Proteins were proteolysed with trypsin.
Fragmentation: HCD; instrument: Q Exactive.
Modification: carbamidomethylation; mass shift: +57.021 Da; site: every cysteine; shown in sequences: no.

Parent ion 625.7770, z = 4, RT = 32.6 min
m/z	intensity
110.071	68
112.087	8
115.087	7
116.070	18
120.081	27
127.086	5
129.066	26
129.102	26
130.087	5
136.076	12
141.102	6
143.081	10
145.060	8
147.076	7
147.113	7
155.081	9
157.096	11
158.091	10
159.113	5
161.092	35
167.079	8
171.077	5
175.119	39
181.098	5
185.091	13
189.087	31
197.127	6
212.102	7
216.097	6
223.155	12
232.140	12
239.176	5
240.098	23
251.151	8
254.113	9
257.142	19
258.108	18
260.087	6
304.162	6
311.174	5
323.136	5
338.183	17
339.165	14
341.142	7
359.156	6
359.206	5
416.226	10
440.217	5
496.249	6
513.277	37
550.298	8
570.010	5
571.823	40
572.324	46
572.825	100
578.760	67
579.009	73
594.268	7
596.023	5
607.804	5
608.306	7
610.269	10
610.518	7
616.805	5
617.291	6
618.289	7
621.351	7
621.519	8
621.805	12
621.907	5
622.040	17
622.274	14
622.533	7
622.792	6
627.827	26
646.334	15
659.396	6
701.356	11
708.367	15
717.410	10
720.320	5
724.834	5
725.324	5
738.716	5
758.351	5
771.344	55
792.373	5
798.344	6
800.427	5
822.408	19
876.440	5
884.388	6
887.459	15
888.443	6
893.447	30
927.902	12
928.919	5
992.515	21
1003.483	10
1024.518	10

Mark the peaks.
175.119 y1 +R, 359.206 y3 +PS, 416.226 y4 +G, 513.277 y5 +P, 257.142 y5^2, 701.356 y7 +ST, 800.427 y8 +V, 887.459 y9 +S, 1024.518 y10 +H, 724.834 y14^2, 884.388 y17^2 +GDF, 927.902 y18^2 +S, 771.344 y23^3, 578.760 y23^4, 189.087 b2 +TS, 158.091 y1-17, 496.249 y5-17, 171.077 b2-18, 161.092 a2, 621.519 parent-17^4, 260.087 int. SGD, 339.165 int. PGPS, 359.156 int. SPSS, 110.071 H immonium, 112.087 R-17 immonium, 120.081 F immonium, 579.009 y23^4 13C

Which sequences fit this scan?
TSPSSSVSGDFDDGHHSVSTPGPSR 99%